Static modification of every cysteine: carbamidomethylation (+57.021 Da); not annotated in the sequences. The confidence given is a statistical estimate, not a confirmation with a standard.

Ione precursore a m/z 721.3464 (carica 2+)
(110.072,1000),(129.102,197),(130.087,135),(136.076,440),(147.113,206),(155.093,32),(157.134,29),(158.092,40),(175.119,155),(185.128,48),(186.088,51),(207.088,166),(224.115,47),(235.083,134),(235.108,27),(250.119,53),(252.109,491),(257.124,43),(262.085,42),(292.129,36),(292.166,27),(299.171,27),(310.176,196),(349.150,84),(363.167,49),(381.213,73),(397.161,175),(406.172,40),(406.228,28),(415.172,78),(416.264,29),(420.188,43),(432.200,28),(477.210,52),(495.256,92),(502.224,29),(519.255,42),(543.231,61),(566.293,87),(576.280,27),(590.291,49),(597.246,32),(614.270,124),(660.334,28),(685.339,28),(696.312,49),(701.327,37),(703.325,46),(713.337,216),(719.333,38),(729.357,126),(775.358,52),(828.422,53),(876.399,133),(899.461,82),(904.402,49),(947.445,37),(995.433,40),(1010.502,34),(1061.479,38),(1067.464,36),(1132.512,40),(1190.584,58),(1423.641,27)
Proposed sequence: HNYQAVYANAYK (confidence 99%)
Modifications: none
Molecular formula: C66H92N18O19
Calculated mass: 1440.6786 Da
Explained intensity: 82%
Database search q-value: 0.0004
Measured neutral mass: 1440.678 Da
Order not fixed by the main ion series: H1-N2
Annotated peaks: 110.072 imm H | 129.102 y1-H2O | 130.087 y1-NH3 | 136.076 imm Y | 147.113 y1 | 158.092 internal AN-CO | 186.088 internal AN | 224.115 a2 | 235.083 b2-NH3 | 235.108 internal YA | 252.109 b2 | 257.124 internal ANA | 292.129 internal YQ | 292.166 y2-H2O | 299.171 internal QAV | 310.176 y2 | 349.150 internal YAN | 363.167 internal YQA | 381.213 y3 | 397.161 b3-H2O | 406.172 internal NYQ | 415.172 b3 | 420.188 internal YANA | 477.210 internal NYQA | 495.256 y4 | 543.231 b4 | 566.293 y5 | 597.246 b5-NH3 | 614.270 b5 | 685.339 a6 | 696.312 b6-NH3 | 713.337 b6 | 729.357 y6 | 828.422 y7 | 876.399 b7 | 899.461 y8 | 947.445 b8 | 1010.502 y9-NH3 | 1061.479 b9 | 1132.512 b10 | 1190.584 y10

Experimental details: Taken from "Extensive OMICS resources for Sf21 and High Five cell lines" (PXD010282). The study covers Spodoptera frugiperda and Trichoplusia ni. Enzyme: trypsin. Fragment peaks have been charge-reduced to 1+ wherever their charge could be determined.